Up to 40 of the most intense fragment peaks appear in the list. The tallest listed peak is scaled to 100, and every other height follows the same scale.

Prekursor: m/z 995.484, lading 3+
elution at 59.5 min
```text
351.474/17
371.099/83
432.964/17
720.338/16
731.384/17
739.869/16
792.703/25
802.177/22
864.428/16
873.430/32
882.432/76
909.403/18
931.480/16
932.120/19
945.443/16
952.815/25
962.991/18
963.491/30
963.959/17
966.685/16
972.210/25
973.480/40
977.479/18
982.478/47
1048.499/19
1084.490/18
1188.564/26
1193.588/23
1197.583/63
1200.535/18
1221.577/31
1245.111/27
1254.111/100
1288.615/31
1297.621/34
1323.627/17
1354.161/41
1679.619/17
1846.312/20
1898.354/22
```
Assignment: HVGDLGNVTADKDGVADVSIEDSVISLSGD
Chance of being right: 0.90
Next best: none close
Modifications: none
Elemental formula: C124H202N34O51
Calculated monoisotopic mass: 2983.4258 Da
Share of listed intensity explained: 49%
Bond coverage: 8 of 29
Neutral mass: 2983.430 Da
Residues whose order the peaks leave open: H1-D4, L5-V15, A16-V18, S19-I20, E21-V24, S28-D30
Annotated peaks:
1221.577	y12
1288.615	y26^2
739.869	b15^2
882.432	b18^2
982.478	b20^2
1197.583	b24^2
1254.111	b25^2
1297.621	b26^2
1354.161	b27^2
873.430	b18-H2O^2
973.480	b20-H2O^2
1188.564	b24-H2O^2
1245.111	b25-H2O^2

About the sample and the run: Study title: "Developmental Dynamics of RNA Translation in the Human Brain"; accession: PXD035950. The origin of the sample is Homo sapiens. Sample details: material: cerebral cortex; time: adult. Proteins were proteolysed with trypsin. Acquisition details: instrument LTQ Orbitrap Velos, fragmentation CID.